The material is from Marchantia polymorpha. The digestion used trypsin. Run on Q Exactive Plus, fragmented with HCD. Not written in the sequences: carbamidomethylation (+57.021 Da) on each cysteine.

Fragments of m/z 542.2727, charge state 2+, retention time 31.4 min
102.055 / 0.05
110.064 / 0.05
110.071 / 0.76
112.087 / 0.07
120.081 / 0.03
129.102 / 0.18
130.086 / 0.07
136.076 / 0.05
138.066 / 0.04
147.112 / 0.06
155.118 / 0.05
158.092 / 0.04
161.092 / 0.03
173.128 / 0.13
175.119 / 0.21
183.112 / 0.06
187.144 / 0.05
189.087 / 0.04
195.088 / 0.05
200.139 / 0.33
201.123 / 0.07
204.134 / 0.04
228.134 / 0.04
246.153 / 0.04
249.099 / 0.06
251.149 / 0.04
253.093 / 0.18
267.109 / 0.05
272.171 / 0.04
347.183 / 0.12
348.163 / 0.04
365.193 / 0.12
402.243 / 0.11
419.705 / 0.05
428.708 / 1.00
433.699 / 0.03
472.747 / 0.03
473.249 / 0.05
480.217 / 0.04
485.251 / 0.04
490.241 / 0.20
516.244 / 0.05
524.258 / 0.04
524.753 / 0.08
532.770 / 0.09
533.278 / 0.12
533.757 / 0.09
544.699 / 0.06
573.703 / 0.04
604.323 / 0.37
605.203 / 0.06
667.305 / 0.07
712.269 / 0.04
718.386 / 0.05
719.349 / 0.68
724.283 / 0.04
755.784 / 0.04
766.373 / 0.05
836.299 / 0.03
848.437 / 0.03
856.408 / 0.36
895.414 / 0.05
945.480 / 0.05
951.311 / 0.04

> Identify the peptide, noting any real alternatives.
1) NLHDAMGVAR, probability 99%

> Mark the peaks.
110.071 (immonium H), 112.087 (immonium R-NH3), 158.092 (y1-NH3), 175.119 (y1), 200.139 (a2), 228.134 (b2), 246.153 (y2), 251.149 (internal LH), 253.093 (internal HD), 347.183 (b3-H2O), 348.163 (b3-NH3), 365.193 (b3), 402.243 (y4), 428.708 (y8++), 480.217 (b4), 485.251 (y9++), 533.757 (p-NH3++), 604.323 (y6), 719.349 (y7), 856.408 (y8)

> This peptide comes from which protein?
T-complex protein 1 subunit gamma (Mp_7g14360, A0AAF6BZI4), residues 390 to 399; the same sequence is also encoded elsewhere (other genes: 1).

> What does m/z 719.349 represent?
What appears at m/z 719.349 is y7, namely the last 7 residues (DAMGVAR), charge 1+.

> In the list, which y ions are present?
y1, y2, y4, y6, y7, y8 and y9.